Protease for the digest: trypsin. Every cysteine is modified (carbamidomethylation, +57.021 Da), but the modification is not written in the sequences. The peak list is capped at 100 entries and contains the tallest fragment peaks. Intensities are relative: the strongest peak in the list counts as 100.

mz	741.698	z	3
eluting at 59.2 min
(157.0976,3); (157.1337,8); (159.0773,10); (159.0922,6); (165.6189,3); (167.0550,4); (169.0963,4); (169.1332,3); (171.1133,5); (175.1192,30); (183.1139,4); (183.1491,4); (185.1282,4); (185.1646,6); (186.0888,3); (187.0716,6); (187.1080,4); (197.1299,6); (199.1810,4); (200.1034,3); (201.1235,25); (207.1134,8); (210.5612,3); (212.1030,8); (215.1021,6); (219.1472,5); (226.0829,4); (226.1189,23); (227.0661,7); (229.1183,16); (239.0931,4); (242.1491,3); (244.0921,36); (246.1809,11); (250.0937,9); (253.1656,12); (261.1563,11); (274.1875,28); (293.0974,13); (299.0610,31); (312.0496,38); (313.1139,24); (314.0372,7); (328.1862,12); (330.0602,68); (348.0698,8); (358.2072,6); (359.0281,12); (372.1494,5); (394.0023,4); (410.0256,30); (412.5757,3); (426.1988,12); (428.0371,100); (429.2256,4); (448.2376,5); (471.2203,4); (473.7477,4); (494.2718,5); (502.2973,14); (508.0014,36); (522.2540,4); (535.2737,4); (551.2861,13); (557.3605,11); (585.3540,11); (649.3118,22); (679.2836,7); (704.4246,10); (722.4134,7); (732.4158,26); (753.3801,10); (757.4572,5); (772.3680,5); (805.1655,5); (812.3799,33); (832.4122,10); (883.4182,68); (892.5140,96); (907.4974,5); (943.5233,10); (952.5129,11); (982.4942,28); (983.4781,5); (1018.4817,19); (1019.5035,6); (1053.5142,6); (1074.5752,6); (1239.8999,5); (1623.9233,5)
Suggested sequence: DQSIDLVVDANAVAYNSSDVK [probable, 90%]
Modifications: none
Molecular formula: C94H151N25O37
Calculated mass: 2222.0703 Da
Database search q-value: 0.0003
Stretches of unproven order: D1-Q2, S3-N11, S18-D19, V20-K21
Annotation:
  883.4182 y8
  244.0921 b2
  812.3799 y7
  982.4942 y9
  313.1139 b3-18
  649.3118 y6
  426.1988 b4-18
  328.1862 internal-DLV
  246.1809 y2
  753.3801 b7-18
  227.0661 b2-17
  1053.5142 y10
  372.1494 internal-DANA
  448.2376 y4
  535.2737 y5
  226.0829 b2-18
  242.1491 internal-AVA